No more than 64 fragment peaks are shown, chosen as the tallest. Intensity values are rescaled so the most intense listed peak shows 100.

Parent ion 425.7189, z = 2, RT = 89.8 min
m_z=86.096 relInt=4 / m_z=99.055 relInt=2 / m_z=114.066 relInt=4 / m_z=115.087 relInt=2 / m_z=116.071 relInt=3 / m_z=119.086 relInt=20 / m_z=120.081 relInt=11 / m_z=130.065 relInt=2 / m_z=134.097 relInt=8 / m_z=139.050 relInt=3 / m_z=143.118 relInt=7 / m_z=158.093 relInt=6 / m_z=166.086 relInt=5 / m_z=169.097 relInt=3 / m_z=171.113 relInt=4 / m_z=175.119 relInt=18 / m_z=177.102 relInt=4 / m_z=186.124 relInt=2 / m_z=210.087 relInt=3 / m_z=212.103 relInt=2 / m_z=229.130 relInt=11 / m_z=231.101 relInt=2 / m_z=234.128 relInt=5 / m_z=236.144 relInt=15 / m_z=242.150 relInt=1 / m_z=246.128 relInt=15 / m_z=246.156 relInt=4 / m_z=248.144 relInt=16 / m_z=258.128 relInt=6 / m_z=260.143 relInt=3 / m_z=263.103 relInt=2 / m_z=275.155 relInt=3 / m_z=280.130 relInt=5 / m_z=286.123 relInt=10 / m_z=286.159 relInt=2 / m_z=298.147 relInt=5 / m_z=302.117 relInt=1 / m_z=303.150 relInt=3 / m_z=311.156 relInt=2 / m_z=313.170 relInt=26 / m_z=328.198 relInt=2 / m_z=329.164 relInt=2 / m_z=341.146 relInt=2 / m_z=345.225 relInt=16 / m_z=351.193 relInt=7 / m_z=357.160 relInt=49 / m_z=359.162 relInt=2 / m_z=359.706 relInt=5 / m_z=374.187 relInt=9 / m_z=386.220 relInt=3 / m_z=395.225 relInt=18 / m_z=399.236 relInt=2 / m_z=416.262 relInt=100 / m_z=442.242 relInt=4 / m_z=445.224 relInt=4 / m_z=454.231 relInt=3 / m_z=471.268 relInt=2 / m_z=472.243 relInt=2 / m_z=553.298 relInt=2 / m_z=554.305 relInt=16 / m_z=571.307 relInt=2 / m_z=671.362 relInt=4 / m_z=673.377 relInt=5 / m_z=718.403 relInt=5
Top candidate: AGTELVNF (70%)
Fragment matches: y1 (166.09), y2 (280.13), b4 (359.16), b5 (472.24), b6 (571.31), y2-NH3 (263.10), b3-H2O (212.10), b4-H2O (341.15), b5-H2O (454.23), b6-H2O (553.30), Imm-L/I (86.10), Imm-F (120.08)

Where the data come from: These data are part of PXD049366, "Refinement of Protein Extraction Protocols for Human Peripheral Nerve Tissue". Sample source (organism): Homo sapiens. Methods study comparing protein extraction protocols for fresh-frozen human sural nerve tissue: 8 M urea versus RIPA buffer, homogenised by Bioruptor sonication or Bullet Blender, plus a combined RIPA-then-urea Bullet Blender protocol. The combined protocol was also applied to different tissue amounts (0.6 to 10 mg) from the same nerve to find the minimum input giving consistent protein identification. Experimental condition: material: sural nerve tissue, fresh frozen; extract: RIPA buffer then 8 M urea, Bullet Blender; dose: 10000 µg tissue. The protein sample was treated with trypsin for digestion. Fragmentation was carried out by HCD, with Orbitrap Eclipse as the instrument.